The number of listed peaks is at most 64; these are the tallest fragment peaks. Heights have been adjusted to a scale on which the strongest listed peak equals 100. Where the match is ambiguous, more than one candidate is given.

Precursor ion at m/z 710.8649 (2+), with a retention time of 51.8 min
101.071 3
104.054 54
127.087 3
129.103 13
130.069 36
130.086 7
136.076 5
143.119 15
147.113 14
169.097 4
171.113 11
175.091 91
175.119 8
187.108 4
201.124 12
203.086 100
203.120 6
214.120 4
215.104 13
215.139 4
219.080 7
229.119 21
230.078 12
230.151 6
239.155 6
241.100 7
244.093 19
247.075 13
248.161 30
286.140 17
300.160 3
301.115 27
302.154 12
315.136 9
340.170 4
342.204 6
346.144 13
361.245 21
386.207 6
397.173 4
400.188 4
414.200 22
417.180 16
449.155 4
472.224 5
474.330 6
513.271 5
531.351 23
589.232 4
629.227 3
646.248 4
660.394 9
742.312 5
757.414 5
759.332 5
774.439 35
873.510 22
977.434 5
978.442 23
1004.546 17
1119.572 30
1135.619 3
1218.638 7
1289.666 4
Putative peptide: MAVDMVNEGLITK
Probability correct: 99%
Chemical formula: C60H105N15O20S2
Theoretical neutral mass: 1419.7102 Da
Precursor mass error: +3.6 ppm
Share of listed intensity explained: 75%
Protein match: Pyruvate, phosphate dikinase (HMPREF9195_01459, A0AA87NQM2)
Precursor neutral mass: 1419.715 Da
Stretches of unproven order: M1-A2
Fragment assignments:
m/z 147.113: y1
m/z 248.161: y2
m/z 361.245: y3
m/z 474.330: y4
m/z 531.351: y5
m/z 660.394: y6
m/z 774.439: y7
m/z 873.510: y8
m/z 1004.546: y9
m/z 1119.572: y10
m/z 1218.638: y11
m/z 203.086: b2
m/z 302.154: b3
m/z 417.180: b4
m/z 129.103: y1-H2O
m/z 130.086: y1-NH3
m/z 230.151: y2-H2O
m/z 757.414: y7-NH3
m/z 175.091: a2
m/z 143.119: internal AV-CO
m/z 171.113: internal AV
m/z 187.108: internal VD-CO
m/z 214.120: internal VN
m/z 215.104: internal VD
m/z 215.139: internal IT
m/z 219.080: internal DM-CO
m/z 244.093: internal NE
m/z 247.075: internal DM
m/z 286.140: internal AVD
m/z 301.115: internal NEG
m/z 346.144: internal VDM
m/z 414.200: internal NEGL
m/z 104.054: immonium M

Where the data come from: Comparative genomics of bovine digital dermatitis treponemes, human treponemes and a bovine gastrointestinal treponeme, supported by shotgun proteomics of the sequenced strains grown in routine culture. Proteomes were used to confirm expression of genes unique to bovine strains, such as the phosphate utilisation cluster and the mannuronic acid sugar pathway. Protein digestion was performed with trypsin. Mass spectrometer: Q Exactive.